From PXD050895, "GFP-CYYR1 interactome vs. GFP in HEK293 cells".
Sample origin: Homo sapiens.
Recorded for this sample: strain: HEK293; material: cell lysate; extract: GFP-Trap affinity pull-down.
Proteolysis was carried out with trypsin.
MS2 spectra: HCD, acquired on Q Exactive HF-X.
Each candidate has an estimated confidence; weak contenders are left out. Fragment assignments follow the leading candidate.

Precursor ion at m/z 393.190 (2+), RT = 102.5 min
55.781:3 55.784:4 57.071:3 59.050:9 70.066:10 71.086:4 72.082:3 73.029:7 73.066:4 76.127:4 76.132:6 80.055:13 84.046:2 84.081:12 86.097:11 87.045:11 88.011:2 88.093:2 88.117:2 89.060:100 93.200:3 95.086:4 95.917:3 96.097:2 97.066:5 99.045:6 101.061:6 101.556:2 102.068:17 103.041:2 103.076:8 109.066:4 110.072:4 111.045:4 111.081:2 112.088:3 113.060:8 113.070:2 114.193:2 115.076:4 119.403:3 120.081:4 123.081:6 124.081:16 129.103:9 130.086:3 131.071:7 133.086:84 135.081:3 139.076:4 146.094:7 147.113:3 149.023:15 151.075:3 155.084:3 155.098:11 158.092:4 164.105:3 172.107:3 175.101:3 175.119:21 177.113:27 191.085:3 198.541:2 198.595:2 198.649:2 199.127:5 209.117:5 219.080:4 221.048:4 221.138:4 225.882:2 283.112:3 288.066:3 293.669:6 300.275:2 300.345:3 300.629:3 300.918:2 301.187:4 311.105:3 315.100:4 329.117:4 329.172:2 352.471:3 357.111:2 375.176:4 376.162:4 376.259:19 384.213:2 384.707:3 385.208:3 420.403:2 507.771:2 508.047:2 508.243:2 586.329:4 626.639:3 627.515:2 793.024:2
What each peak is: 175.119 -> y(1), 375.176 -> y(3), 155.084 -> b(2), 508.243 -> b(5), 158.092 -> y(1)-NH3, 70.066 -> imm P, 84.046 -> imm Q-NH3, 112.088 -> imm R-NH3
Peptide candidates:
1) GPQQPCR (85%)
2) something else (15%)
Formula: C31H52N12O10S
Calculated monoisotopic mass: 784.3650 Da
Explained intensity: 7%
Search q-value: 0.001
From protein: Isoform 3 of Pyruvate kinase PKM (PKM, P14618-3)
Protein's organism: Homo sapiens
Neutral mass: 784.365 Da